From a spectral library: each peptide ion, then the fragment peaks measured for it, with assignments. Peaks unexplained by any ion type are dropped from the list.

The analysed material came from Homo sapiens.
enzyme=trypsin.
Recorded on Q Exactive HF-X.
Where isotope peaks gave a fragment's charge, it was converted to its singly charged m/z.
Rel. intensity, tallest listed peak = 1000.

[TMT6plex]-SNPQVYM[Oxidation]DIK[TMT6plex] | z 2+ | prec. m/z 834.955
230.171|1000 tag ion
289.208|82 a(1)
317.203|218 b(1)
325.188|67 internal PQV
376.277|483 y(1)
403.251|165 a(2)
413.236|48 b(2)-H2O
431.246|446 b(2)
489.361|481 y(2)
604.389|97 y(3)
628.363|189 a(4)
656.358|313 b(4)
687.425|131 y(4)-CH4SO
727.432|127 a(5)
755.426|238 b(5)
850.490|108 y(5)-CH4SO
890.496|58 a(6)
918.490|45 b(6)
1116.556|159 b(8)-CH4SO
Assignment confidence: 99%